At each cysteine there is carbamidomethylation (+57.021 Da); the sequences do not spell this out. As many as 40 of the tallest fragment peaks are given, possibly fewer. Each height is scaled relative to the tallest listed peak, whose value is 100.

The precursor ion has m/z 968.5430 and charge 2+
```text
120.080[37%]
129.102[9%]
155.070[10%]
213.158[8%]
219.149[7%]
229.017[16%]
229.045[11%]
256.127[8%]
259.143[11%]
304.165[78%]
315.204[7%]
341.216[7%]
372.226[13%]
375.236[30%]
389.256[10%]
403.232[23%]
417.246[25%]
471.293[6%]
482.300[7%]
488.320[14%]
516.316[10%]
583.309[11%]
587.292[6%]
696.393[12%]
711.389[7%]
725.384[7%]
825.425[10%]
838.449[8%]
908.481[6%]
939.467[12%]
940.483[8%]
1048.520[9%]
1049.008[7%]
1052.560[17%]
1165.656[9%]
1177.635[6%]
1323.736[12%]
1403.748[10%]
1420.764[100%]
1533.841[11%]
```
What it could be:
- VGFVLPSAIINEISFTTK, confident, 99%
Formula: C91H146N20O26
Mass error: -0.1 ppm
Intensity explained: 75%
Bond coverage: 10 of 17
Source protein: Keratin-like protein KRT222 (KRT222, Q8N1A0)
Residues: 168-185
Organism: Homo sapiens
Precursor neutral mass: 1935.071 Da
Peaks accounted for: 120.080 -> Imm-F | 129.102 -> a2 | 213.158 -> int. VL | 256.127 -> int. PSA | 304.165 -> b3 | 341.216 -> int. IIN | 375.236 -> a4 | 403.232 -> b4 | 417.246 -> int. GFVL | 482.300 -> int. PSAII | 488.320 -> a5 | 516.316 -> b5 | 583.309 -> y5 | 696.393 -> y6 | 825.425 -> y7 | 939.467 -> y8 | 1052.560 -> y9 | 1165.656 -> y10 | 1323.736 -> y12 | 1403.748 -> y13-NH3 | 1420.764 -> y13 | 1533.841 -> y14

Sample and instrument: The material is from Homo sapiens. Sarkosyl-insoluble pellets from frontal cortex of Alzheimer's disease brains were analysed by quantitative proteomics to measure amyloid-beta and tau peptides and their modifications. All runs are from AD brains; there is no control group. Conditions of this sample: material: frontal cortex; clinical group: Alzheimer's disease. Digestion enzyme: trypsin. The spectra come from Orbitrap Eclipse, and fragmentation was by HCD.